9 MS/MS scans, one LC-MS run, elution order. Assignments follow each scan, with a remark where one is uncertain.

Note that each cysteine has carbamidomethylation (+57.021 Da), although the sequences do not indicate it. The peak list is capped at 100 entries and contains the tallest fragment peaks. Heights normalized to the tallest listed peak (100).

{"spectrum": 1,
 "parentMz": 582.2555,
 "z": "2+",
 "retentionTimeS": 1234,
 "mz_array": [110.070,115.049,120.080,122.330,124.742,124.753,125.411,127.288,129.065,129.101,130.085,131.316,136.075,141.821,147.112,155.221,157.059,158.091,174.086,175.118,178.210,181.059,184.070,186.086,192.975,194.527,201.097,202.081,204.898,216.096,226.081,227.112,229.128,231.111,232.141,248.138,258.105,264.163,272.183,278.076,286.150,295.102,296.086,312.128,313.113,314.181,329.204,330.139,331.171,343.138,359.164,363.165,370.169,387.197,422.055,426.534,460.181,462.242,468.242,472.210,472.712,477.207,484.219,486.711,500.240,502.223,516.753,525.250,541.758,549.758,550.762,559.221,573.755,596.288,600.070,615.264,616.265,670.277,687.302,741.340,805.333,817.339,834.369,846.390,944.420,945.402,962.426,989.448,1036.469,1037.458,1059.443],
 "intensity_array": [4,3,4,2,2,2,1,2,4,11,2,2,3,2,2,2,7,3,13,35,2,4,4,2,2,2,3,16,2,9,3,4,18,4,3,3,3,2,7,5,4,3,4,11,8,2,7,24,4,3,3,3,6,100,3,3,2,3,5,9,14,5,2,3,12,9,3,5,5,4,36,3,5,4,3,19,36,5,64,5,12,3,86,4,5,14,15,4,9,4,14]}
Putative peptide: NSQFANDPDR [99%]
Theoretical neutral mass: 1162.5003 Da
Precursor error: -3.3 ppm
Intensity explained: 60%
Protein's organism: Flavobacterium johnsoniae
Identified fragments:
- F immonium, 120.08
- y1-NH3, 158.09
- a2, 174.09
- y1, 175.12
- b2-H2O, 184.07
- internal AN, 186.09
- b2, 202.08
- internal SQ, 216.10
- b3-H2O, 312.13
- b3-NH3, 313.11
- b3, 330.14
- internal SQF, 363.17
- y3-NH3, 370.17
- y3, 387.20
- b4-NH3, 460.18
- y8-H2O^2, 472.71
- b4, 477.21
- y4, 502.22
- y5, 616.27
- y6-NH3, 670.28
- y6, 687.30
- y7-NH3, 817.34
- y7, 834.37
- y8-H2O, 944.42
- y8-NH3, 945.40
- y8, 962.43

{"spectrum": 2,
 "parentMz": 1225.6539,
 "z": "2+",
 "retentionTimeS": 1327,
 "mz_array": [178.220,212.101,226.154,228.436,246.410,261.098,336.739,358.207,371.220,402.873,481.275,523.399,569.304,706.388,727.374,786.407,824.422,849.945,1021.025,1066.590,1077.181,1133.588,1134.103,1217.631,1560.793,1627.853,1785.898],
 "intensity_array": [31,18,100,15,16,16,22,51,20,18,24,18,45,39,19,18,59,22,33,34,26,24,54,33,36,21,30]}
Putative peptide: IAPKPGTPGAPKPATGNAPGTPNPNK [90%]
Theoretical neutral mass: 2449.3078 Da
Precursor error: -5.9 ppm
Intensity explained: 38%
Protein's organism: Flavobacterium johnsoniae
Identified fragments:
- y3, 358.21
- internal PKPGT, 481.28
- y5, 569.30
- y7, 727.37
- y8, 824.42
- y22^2, 1021.03
- y24^2, 1133.59
- y16, 1560.79
- y19, 1785.90

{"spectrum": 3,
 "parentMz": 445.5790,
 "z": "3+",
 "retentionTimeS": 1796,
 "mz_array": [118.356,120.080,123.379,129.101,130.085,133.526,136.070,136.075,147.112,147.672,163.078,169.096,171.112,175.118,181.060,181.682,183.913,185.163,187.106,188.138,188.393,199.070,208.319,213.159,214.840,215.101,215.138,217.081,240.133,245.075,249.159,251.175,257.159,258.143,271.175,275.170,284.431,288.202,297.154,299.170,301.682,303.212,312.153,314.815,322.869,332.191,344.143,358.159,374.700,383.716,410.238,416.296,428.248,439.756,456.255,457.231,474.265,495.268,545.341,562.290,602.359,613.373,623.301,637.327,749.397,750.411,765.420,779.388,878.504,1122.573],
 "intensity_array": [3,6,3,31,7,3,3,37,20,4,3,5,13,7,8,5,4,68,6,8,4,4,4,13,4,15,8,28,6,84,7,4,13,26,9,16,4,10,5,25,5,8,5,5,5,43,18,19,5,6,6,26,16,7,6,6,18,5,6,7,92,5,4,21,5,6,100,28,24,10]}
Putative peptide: LVDELYGEIRK [99%]
Theoretical neutral mass: 1333.7242 Da
Precursor error: -6.7 ppm
Intensity explained: 61%
Protein's organism: Flavobacterium johnsoniae
Identified fragments:
- y1-H2O, 129.10
- y1-NH3, 130.09
- Y immonium, 136.08
- y1, 147.11
- a2, 185.16
- internal VD-CO, 187.11
- b2, 213.16
- internal VD, 215.10
- internal DE-CO, 217.08
- internal DE, 245.08
- y5^2, 301.68
- y2, 303.21
- internal VDE, 344.14
- internal DEL, 358.16
- y6-NH3^2, 374.70
- y3, 416.30
- y7^2, 439.76
- internal GEIR, 456.26
- b4, 457.23
- y8-H2O^2, 495.27
- y4, 545.34
- y5, 602.36
- y6, 765.42
- y7, 878.50
- y9, 1122.57

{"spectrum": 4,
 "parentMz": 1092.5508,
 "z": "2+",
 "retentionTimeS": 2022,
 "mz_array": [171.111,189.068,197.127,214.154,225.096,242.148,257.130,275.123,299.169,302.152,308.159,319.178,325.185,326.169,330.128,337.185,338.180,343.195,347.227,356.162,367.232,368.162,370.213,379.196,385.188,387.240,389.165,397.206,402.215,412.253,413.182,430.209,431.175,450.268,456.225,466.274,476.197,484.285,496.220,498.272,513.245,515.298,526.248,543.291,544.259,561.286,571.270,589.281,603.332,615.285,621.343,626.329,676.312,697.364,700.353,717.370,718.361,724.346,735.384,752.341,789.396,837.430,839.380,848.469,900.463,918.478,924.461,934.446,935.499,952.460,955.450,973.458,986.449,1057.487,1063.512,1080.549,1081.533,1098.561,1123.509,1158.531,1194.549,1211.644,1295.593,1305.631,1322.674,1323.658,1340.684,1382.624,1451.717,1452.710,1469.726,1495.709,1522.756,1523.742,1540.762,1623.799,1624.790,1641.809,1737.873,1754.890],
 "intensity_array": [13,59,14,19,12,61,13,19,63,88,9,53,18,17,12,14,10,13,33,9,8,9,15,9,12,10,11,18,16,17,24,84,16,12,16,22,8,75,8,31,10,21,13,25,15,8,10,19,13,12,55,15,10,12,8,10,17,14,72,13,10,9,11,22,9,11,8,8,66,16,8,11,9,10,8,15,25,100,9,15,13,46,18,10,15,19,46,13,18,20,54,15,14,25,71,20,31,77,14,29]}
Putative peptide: MGLQLTAEEIYSINHHSLK [99%]
Theoretical neutral mass: 2183.1045 Da
Precursor error: -8.0 ppm
Intensity explained: 74%
Protein's organism: Flavobacterium johnsoniae
Identified fragments:
- internal GL, 171.11
- b2, 189.07
- internal LQ-CO, 214.15
- internal HS, 225.10
- internal LQ, 242.15
- internal HH, 275.12
- internal GLQ, 299.17
- b3, 302.15
- internal QLT-H2O, 325.19
- internal AEE, 330.13
- internal HSL, 338.18
- internal QLT, 343.20
- y3, 347.23
- internal NHH, 389.17
- a4, 402.22
- internal GLQL, 412.25
- b4-NH3, 413.18
- b4, 430.21
- internal TAEE, 431.18
- y4-H2O, 466.27
- internal NHHS, 476.20
- y4, 484.29
- a5, 515.30
- b5, 543.29
- y5-H2O, 603.33
- y5, 621.34
- b6-H2O, 626.33
- b7-H2O, 697.36
- y6-H2O, 717.37
- y6-NH3, 718.36
- y6, 735.38
- y7, 848.47
- y8-NH3, 918.48
- y8, 935.50
- b9-H2O, 955.45
- b9, 973.46
- y9-H2O, 1080.55
- y9-NH3, 1081.53
- y9, 1098.56
- y10, 1211.64
- y11-H2O, 1322.67
- y11-NH3, 1323.66
- y11, 1340.68
- y12-H2O, 1451.72
- y12-NH3, 1452.71
- y12, 1469.73
- y13-H2O, 1522.76
- y13-NH3, 1523.74
- y13, 1540.76
- y14-H2O, 1623.80
- y14-NH3, 1624.79
- y14, 1641.81
- y15-NH3, 1737.87
- y15, 1754.89

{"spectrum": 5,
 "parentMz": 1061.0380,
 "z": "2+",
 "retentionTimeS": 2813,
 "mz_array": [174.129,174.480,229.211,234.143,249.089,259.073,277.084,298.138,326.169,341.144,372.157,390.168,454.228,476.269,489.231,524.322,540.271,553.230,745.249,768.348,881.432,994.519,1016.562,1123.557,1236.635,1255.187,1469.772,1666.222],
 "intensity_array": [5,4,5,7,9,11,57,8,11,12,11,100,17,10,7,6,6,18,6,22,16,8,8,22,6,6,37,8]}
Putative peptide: M[Oxidation]ELYVPENIAQDIIEISK [90%]
Theoretical neutral mass: 2120.0711 Da
Precursor error: -4.6 ppm
Intensity explained: 71%
Protein's organism: Flavobacterium johnsoniae
Identified fragments:
- y2, 234.14
- a2, 249.09
- b2-H2O, 259.07
- b2, 277.08
- b3-CH4SO, 326.17
- internal PEN, 341.14
- b3-H2O, 372.16
- b3, 390.17
- internal PENI, 454.23
- y4, 476.27
- b4-CH4SO, 489.23
- b4, 553.23
- y9, 1016.56
- y13, 1469.77

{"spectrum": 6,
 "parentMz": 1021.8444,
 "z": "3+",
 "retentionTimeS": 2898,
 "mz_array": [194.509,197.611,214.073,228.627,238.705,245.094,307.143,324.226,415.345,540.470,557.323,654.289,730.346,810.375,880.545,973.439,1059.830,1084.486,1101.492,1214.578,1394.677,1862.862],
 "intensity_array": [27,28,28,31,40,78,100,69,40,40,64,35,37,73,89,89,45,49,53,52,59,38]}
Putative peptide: ESVKIPLIIM[Oxidation]GYFNPMLQYGVEAFCK [70%] / ESVKIPLIIMGYFNPM[Oxidation]LQYGVEAFCK [15%]
The peaks do not settle the modification site.
Protein's organism: Flavobacterium johnsoniae
Identified fragments (best match):
- y2, 307.14
- internal IPL, 324.23
- b5, 557.32
- y5, 654.29
- y7, 810.38
- b8, 880.55
- y8, 973.44
- y9-NH3, 1084.49
- y9, 1101.49
- y10, 1214.58

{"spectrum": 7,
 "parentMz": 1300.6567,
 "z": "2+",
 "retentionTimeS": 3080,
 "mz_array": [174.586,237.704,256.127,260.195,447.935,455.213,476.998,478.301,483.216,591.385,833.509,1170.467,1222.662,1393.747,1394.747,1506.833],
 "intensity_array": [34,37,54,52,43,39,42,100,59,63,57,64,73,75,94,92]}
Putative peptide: SSVGCLFTNQIATGTTEEIIAFLK [90%]
Theoretical neutral mass: 2599.3204 Da
Precursor error: -8.3 ppm
Intensity explained: 60%
Protein's organism: Flavobacterium johnsoniae
Identified fragments:
- b3-H2O, 256.13
- y2, 260.20
- y4, 478.30
- y5, 591.39
- y7, 833.51
- y13, 1393.75
- y13 isotope, 1394.75
- y14, 1506.83

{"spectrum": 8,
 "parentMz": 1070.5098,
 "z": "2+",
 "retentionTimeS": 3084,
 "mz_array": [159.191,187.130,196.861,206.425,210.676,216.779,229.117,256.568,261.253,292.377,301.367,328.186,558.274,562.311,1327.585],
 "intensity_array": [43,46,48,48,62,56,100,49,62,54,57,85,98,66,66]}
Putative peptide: DIVTEIAATMAFSATQNNDK [60%] / something unlisted [40%]
Identified fragments:
- b2, 229.12
- b3, 328.19
- b5, 558.27
- y12, 1327.59

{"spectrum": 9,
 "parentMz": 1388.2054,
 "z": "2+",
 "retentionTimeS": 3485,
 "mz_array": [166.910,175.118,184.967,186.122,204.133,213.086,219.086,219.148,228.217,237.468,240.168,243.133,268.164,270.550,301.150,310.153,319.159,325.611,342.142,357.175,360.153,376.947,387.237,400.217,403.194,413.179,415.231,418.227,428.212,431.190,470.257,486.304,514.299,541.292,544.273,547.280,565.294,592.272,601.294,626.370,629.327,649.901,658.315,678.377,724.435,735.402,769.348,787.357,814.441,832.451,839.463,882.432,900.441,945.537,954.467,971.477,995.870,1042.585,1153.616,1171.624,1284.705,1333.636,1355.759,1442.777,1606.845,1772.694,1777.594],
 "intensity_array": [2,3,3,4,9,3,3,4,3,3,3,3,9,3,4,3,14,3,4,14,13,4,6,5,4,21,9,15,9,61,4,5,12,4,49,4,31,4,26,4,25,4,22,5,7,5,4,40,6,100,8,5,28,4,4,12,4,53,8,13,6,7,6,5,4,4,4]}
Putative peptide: [Gln->pyro-Glu]-QFTALGGELAAQYSALEPLPGIFVDGK [99%]
Theoretical neutral mass: 2774.4167 Da
Precursor error: -7.4 ppm
Intensity explained: 85%
Protein's organism: Flavobacterium johnsoniae
Identified fragments:
- y2-H2O, 186.12
- y2, 204.13
- internal EL, 243.13
- internal LPG, 268.16
- y3-H2O, 301.15
- y3, 319.16
- b3-H2O, 342.14
- internal LGGE, 357.18
- b3, 360.15
- y4-H2O, 400.22
- a4, 403.19
- b4-H2O, 413.18
- internal PGIF, 415.23
- y4, 418.23
- b4, 431.19
- internal PGIFV, 514.30
- b5, 544.27
- y5-H2O, 547.28
- y5, 565.29
- b6, 601.29
- internal PGIFVD, 629.33
- b7, 658.32
- y6, 678.38
- y7, 735.40
- b8-H2O, 769.35
- b8, 787.36
- y8-H2O, 814.44
- y8, 832.45
- b9-H2O, 882.43
- b9, 900.44
- y9, 945.54
- b10, 971.48
- y10, 1042.59
- y11-H2O, 1153.62
- y11, 1171.62
- y12, 1284.71
- b13, 1333.64
- y13, 1355.76
- y14, 1442.78

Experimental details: Sample: Flavobacterium johnsoniae UW101. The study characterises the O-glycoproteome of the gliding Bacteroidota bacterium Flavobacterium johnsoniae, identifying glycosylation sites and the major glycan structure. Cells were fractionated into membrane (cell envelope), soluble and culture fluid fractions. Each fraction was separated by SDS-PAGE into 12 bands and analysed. Conditions of this sample: strain: UW101; material: soluble fraction; extract: SDS-PAGE gel bands, trypsin digest. The digest was prepared with trypsin. MS instrument: Orbitrap Fusion Lumos.